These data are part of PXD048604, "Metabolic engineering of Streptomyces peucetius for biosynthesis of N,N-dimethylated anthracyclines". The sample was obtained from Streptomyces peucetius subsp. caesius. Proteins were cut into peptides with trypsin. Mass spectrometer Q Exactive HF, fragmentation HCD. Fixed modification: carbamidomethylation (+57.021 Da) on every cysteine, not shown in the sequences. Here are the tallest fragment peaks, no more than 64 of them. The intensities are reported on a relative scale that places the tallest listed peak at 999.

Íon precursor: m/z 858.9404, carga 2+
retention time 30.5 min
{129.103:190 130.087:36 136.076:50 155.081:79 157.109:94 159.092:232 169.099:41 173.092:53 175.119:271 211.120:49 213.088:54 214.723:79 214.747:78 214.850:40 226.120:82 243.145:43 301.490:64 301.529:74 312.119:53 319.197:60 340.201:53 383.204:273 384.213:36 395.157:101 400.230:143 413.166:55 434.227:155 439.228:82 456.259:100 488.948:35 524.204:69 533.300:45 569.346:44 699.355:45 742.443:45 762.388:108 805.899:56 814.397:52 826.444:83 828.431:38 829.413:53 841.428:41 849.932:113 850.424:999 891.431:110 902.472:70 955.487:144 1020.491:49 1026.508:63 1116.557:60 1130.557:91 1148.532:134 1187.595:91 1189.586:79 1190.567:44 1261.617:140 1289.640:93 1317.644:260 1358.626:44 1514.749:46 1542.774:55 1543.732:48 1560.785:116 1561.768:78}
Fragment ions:
ion	m/z
y(1)	175.119
y(4)	400.230
y(9)	1020.491
y(11)	1148.532
y(12)	1261.617
y(15)	1560.785
b(4)	456.259
b(5)	569.346
b(12)	1317.644
b(15)	1542.774
y(1)-H2O	157.109
y(4)-NH3	383.204
y(15)-NH3	1543.732
b(2)-NH3	211.120
b(4)-NH3	439.228
precursor-H2O^2	849.932
precursor-NH3^2	850.424
int. PG	155.081
int. PGA	226.120
Y immonium	136.076
First choice: RAVELGAQEAYEPGAR (85%); alternatively RAVELGAEQAYEPGAR (5%)
Two adjacent residues could be the other way round.
Modified residues: none | Monoisotopic mass: 1715.8591 Da | Intensity explained: 50% | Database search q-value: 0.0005 | Source protein: Zinc-binding dehydrogenase (OGH68_24640, A0ABY6IEG9) | Protein positions: 193-208 | Taxon: Streptomyces peucetius | Measured neutral mass: 1715.866 Da